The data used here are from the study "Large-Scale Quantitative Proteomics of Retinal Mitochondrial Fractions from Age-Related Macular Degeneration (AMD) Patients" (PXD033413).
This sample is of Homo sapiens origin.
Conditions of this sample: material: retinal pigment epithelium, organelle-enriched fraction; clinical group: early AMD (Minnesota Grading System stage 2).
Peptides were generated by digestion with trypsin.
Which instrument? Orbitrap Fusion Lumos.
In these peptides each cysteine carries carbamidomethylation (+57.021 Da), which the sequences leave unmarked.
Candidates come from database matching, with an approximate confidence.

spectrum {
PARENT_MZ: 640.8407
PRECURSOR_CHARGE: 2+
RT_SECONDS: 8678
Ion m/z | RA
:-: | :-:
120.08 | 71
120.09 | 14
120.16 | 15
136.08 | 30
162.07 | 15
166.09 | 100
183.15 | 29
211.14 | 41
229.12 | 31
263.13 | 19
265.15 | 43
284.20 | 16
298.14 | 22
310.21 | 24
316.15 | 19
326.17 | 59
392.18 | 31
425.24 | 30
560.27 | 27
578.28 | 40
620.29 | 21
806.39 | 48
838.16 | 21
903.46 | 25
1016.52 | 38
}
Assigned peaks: 166.09: y1, 265.15: y2, 229.12: b2, 316.15: b3, 578.28: b5, 806.39: b7, 1016.52: b9, 298.14: b3-H2O, 560.27: b5-H2O, 183.15: int(PL-CO), 211.14: int(PL), 310.21: int(PLV), 326.17: int(LDP), 392.18: int(YLD), 425.24: int(DPLV), 120.08: imm F, 136.08: imm Y
Shortlist:
* IDSVYLDPLVF (secure)
Monoisotopic mass: 1279.6700 Da | Precursor error: -2.5 ppm | Backbone bonds with an ion: 6 of 10 | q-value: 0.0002 | From protein: Gasdermin-E (GSDME, O60443) | Organism: Homo sapiens | Observed mass: 1279.667 Da | Order not shown by the fragments: I1-D2, V4-Y5, L6-D7, P8-L9